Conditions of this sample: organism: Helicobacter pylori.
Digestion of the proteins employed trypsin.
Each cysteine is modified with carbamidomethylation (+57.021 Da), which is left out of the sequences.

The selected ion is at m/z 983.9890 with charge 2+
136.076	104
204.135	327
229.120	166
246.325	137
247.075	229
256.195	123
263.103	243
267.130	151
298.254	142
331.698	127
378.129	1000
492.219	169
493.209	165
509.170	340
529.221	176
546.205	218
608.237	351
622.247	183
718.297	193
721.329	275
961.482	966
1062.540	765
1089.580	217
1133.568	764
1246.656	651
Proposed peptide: none found
Precursor neutral mass: 1965.963 Da